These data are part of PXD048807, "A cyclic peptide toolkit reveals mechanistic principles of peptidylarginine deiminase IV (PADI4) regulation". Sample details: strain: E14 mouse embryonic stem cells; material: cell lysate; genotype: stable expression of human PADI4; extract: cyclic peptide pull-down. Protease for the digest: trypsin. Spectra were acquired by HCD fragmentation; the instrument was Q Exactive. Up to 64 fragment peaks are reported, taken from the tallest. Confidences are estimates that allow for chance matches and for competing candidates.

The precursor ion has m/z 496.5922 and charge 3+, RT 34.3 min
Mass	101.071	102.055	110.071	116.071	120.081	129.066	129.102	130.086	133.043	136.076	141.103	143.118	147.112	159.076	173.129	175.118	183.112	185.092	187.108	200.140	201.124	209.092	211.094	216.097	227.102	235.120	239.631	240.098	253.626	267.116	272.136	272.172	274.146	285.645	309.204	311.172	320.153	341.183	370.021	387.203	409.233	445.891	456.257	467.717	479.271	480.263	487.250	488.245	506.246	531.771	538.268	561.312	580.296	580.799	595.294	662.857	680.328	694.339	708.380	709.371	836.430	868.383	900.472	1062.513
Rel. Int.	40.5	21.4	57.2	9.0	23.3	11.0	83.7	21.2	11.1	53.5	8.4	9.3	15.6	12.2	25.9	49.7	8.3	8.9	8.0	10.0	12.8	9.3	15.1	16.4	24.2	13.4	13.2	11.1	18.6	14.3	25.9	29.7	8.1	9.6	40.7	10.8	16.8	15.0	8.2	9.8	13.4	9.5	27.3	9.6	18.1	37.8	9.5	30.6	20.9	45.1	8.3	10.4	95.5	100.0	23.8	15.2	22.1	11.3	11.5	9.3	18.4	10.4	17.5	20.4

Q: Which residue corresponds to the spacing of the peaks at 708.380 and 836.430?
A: Taking the difference yields 128.050, in agreement with glutamine (Q), residue mass 128.059.

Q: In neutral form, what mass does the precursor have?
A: Using (m/z − 1.00728) × 3, the mass is 1486.755 Da.

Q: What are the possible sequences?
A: LSQPPEQLDAHPR 99%

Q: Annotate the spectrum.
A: imm(Q) at 101.071, imm(E) at 102.055, imm(H) at 110.071, a(2) at 173.129, y(1) at 175.118, b(2)-H2O at 183.112, b(2) at 201.124, y(2) at 272.172, b(3)-H2O at 311.172, y(3) at 409.233, y(4) at 480.263, y(9)++ at 531.771, y(10)++ at 580.296, y(10)++ 13C at 580.799, y(5) at 595.294, int PPEQLD at 680.328, y(6) at 708.380, y(7) at 836.430

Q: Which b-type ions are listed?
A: b2.

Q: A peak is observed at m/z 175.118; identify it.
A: For m/z 175.118, the assignment is y(1): the last residue (R), charge 1+.

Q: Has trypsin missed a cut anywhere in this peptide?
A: None were missed.

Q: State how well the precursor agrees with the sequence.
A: Expected m/z 496.5916; deviation +1.3 ppm.